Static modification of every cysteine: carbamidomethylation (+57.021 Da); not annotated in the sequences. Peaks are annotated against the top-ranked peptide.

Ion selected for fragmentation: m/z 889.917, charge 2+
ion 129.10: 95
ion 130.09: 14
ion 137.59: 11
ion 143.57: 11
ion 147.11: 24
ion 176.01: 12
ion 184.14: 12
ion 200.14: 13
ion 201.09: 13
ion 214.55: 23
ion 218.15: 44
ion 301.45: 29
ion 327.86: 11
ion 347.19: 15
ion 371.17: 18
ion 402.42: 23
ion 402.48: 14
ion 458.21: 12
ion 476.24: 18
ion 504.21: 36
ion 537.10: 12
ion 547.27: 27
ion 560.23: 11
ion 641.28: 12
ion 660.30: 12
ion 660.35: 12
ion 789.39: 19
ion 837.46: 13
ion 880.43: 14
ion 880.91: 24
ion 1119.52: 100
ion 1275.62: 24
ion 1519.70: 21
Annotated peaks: 1119.52 is y10; 129.10 is y1-H2O; 218.15 is y2; 504.21 is b4; 547.27 is y5; 1275.62 is y12; 880.91 is p-H2O++; 147.11 is y1; 1519.70 is y14; 789.39 is y7; 371.17 is b3-H2O; 476.24 is y4; 347.19 is y3; 130.09 is y1-NH3; 201.09 is AE internal; 200.14 is y2-H2O; 660.35 is y6; 660.30 is b6
Peptide: KMEDGVGCLELAEEAK
ID confidence: 0.99
Close rivals: n/a
Mods: only the fixed ones | Formula: C73H123N19O28S2 | Theoretical neutral mass: 1777.8226 Da | Cleavages seen: 10 of 15 | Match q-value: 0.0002 | Observed mass: 1777.819 Da

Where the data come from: The analysed material came from Sus scrofa domesticus. The digest was prepared with trypsin. Fragmentation by HCD; spectra measured on Q Exactive HF.